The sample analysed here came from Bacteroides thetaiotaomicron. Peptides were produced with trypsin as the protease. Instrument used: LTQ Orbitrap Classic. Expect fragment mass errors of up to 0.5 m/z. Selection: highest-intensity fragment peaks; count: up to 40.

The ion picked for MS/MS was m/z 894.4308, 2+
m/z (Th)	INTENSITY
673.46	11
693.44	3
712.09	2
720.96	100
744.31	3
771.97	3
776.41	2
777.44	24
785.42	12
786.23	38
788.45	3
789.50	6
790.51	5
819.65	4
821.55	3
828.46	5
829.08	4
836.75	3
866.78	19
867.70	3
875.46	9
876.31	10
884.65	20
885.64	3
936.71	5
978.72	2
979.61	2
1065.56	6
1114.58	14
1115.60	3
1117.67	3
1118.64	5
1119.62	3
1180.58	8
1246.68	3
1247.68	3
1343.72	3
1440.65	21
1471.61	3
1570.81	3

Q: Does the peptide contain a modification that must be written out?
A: No, none to report.

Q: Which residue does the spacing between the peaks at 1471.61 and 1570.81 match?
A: The spacing comes out at 99.20. That corresponds to valine (V), residue mass 99.07.

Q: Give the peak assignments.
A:
| m/z | ion |
|---|---|
| 693.44 | y6 |
| 821.55 | y7 +Q |
| 1065.56 | y9 +ED |
| 1180.58 | y10 +D |
| 1343.72 | y11 +Y |
| 1440.65 | y12 +P |
| 720.96 | y12 2+ |
| 777.44 | y13 2+ +L |
| 1471.61 | b12 |
| 1570.81 | b13 +V |

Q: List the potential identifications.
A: FSLPYDEDQYNVVAK
Posterior probability: 0.99

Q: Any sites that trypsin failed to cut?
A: Zero missed sites.

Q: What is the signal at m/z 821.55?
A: You are looking at y7 at m/z 821.55, which corresponds to the last 7 residues (QYNVVAK), charge 1+.